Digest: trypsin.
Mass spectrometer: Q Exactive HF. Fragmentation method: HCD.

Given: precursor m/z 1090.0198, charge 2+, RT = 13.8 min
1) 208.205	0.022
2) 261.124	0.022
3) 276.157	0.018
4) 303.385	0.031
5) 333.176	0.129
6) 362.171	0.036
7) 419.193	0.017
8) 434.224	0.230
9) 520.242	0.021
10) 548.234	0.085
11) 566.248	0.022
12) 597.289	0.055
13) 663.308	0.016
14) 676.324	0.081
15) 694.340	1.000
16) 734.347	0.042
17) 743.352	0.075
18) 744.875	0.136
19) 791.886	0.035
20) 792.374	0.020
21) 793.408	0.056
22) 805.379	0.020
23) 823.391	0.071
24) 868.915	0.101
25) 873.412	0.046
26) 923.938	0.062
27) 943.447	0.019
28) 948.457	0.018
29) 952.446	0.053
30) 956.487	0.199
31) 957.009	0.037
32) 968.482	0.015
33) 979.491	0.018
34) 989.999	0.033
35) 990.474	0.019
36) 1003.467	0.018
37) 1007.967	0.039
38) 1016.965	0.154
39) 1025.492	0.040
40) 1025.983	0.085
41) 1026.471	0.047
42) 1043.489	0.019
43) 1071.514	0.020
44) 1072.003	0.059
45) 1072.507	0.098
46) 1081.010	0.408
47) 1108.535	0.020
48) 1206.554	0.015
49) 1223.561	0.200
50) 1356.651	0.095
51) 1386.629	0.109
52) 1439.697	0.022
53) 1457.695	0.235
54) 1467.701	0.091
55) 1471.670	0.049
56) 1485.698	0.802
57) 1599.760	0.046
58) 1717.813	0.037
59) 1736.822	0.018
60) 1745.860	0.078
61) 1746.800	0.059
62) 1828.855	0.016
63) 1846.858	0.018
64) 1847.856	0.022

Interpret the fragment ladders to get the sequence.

Precursor m/z = 1090.0198, charge = 2+, neutral mass = 2178.025 Da.

From a start of water plus a proton (19.018), the y ions read from the C-terminal end:
y2 276.157: +257.139 = a gap, perhaps E + K, or R + T
y3 333.176: +57.019 = G
y4 434.224: +101.048 = T
y5 597.289: +163.065 = Y
y6 694.340: +97.051 = P
y7 793.408: +99.068 = V
y8 956.487: +163.079 = Y
y9 1071.514: +115.027 = D
y11 1356.651: +285.137 = a gap, perhaps E + R, or V + W
y12 1471.670: +115.019 = D
y13 1599.760: +128.090 = K
y14 1736.822: +137.062 = H
MH+ minus the last y ion: 442.21 = a gap, not read here

b fragments, read from the N-terminus, starting with one proton (1.007):
b? 823.391: +822.384 = a gap, not read here
b? 979.491: +156.100 = R
b? 1108.535: +129.044 = E
b? 1223.561: +115.026 = D
b? 1386.629: +163.068 = Y
b? 1485.698: +99.069 = V
b? 1846.858: +361.160 = a gap, not read here
Last b -> MH+ - H2O (whole peptide): 314.16 = a gap, perhaps K + W

Together the steps give [442.21]HKDREDYVPYTG[257.139], with each open stretch written as its mass.

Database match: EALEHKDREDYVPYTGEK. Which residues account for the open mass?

EALE weighs 442.206, for the gap of 442.21.
EK weighs 257.138, for the gap of 257.139.
Total: 2178.023 Da calculated, 2178.025 Da from the precursor.

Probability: 0.99
Ions assigned:
694.340	y6
1485.698	b12
1081.010	p-18^2
1457.695	a12
434.224	y4
1223.561	b10
956.487	y8
1016.965	b17^2
333.176	y3
1386.629	b11
868.915	y14^2
1356.651	y11
1467.701	b12-18
548.234	internal PYTGE
676.324	y6-18
743.352	b12^2
823.391	b7
923.938	b15^2
793.408	y7
597.289	y5
952.446	b16^2
1471.670	y12
1599.760	y13
873.412	b14^2
734.347	b12-18^2
1025.492	y17^2
1007.967	b17-18^2
362.171	internal PYT
791.886	b13^2
1847.856	y15-18
261.124	internal PY
1071.514	y9
805.379	b7-18
1108.535	b9
943.447	b16-18^2
276.157	y2
1846.858	b15
1736.822	y14
979.491	b8
419.193	internal PYTG
1828.855	b15-18
1206.554	b10-17